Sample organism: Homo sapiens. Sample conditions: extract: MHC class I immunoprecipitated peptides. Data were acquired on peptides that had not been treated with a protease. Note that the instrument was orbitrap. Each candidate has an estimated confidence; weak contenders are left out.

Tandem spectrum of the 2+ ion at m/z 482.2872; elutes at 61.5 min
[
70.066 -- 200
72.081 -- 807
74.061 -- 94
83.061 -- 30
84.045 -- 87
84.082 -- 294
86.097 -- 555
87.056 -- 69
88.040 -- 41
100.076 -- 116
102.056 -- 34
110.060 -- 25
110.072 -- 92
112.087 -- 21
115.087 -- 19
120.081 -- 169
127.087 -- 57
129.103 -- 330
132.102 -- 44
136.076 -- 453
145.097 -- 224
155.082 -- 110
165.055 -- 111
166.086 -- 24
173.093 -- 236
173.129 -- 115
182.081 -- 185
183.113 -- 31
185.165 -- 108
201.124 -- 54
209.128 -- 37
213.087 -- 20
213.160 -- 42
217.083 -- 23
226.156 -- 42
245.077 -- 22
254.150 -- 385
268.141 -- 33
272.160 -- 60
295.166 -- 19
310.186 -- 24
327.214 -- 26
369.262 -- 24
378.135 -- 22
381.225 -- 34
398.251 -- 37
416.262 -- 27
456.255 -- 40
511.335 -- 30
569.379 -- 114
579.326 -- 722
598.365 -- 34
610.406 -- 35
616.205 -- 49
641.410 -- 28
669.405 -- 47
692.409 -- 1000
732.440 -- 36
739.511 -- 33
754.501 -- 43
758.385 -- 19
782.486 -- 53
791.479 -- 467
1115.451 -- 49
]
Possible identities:
1. ATVLGRALY [99%]
Monoisotopic mass: 962.5549 Da | Backbone bonds with an ion: 6 of 8 | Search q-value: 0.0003 | Source protein: Nicastrin (NCSTN, Q92542) | Species: Homo sapiens
Matched peaks: [(182.081, "y1"), (295.166, "y2"), (579.326, "y5"), (692.409, "y6"), (791.479, "y7"), (173.093, "b2"), (272.160, "b3"), (598.365, "b6"), (669.405, "b7"), (782.486, "b8"), (155.082, "b2-H2O"), (254.150, "b3-H2O"), (145.097, "a2"), (641.410, "a7"), (173.129, "int. TV-CO"), (183.113, "int. TV-H2O"), (185.165, "int. VL-CO"), (201.124, "int. TV"), (213.160, "int. VL"), (327.214, "int. LGR"), (398.251, "int. LGRA"), (72.081, "imm. V"), (74.061, "imm. T"), (86.097, "imm. L/I"), (112.087, "imm. R-NH3"), (136.076, "imm. Y")]